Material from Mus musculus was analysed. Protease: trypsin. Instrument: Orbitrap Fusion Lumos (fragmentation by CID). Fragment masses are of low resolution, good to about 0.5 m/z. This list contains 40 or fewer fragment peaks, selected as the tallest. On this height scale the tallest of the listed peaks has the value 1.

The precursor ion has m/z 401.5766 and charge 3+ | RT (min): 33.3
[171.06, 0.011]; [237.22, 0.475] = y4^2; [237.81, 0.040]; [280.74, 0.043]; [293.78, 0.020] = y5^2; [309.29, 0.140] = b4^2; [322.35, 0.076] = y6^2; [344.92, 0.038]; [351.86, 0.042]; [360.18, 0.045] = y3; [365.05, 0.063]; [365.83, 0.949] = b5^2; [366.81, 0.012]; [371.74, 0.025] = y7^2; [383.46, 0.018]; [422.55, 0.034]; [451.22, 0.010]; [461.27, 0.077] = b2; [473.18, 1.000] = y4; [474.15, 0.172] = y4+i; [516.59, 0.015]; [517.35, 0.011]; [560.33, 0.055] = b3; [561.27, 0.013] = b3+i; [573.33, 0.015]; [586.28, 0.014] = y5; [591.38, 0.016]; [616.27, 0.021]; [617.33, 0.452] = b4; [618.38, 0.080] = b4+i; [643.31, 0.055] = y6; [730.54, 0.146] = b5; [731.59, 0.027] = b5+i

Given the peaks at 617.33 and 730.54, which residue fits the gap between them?
The gap comes to 113.21. The residue that fits is leucine or isoleucine (L/I), residue mass 113.08.

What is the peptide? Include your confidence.
[+304.2071]-GVVGLP[+15.9949]GQR
Match probability: 90%

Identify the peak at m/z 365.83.
Ion: b5^2. m/z: 365.83. Corresponds to the first 5 residues (GVVGL), charge 2+.

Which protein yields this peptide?
Collagen alpha-1(I) chain (Col1a1, P11087), residues 948 to 956.

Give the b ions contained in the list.
b2, b3, b4 and b5.

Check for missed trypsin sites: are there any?
No.